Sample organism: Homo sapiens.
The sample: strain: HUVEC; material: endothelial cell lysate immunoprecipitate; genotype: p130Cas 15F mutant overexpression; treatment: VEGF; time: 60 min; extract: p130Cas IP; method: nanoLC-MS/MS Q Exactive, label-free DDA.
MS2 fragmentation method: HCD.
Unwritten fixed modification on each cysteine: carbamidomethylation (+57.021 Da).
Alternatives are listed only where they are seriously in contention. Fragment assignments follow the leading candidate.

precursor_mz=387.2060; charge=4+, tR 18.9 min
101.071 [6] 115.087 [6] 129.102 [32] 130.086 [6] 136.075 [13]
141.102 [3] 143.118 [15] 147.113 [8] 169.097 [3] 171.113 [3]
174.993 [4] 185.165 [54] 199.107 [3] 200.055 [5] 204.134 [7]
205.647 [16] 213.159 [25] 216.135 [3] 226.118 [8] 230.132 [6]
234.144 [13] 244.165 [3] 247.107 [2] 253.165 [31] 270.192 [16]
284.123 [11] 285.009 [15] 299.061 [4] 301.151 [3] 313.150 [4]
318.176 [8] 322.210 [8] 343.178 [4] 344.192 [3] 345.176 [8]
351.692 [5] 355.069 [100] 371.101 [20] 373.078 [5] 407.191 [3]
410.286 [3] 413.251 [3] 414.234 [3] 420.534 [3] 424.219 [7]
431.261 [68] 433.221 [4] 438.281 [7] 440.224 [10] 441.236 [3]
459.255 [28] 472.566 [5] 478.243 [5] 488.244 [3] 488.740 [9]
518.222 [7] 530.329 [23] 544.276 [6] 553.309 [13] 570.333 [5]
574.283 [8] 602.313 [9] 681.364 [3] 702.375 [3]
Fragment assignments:
- y1 +K, 147.113
- y2 +S, 234.144
- y4 +PQ, 459.255
- y4²⁺, 230.132
- y5 +D, 574.283
- y6 +K, 702.375
- y6²⁺, 351.692
- y7²⁺ +Y, 433.221
- y12³⁺, 478.243
- b2 +IR, 270.192
- b4 +PA, 438.281
- b5 +D, 553.309
- b6 +Q, 681.364
- b9²⁺ +YKD, 544.276
- y1-H2O, 129.102
- y1-NH3, 130.086
- y2-H2O, 216.135
- y3-H2O, 344.192
- y3-NH3, 345.176
- y6-NH3²⁺, 343.178
- y7-H2O²⁺, 424.219
- y8-H2O²⁺, 488.244
- y8-NH3²⁺, 488.740
- b2-NH3, 253.165
- a4, 410.286
- int PAD, 284.123
- int PQS, 313.150
- int YKD, 407.191
- int RPAD, 440.224
- imm Q, 101.071
- imm Y, 136.075
Matches:
1. IRPADQYKDPQSK: 0.99
Chemical formula: C67H108N20O22
Calculated mass: 1544.7947 Da
Mass error: +0.1 ppm
Explained intensity: 38%
Precursor neutral mass: 1544.795 Da
Order taken from the database: P3-A4, P10-Q11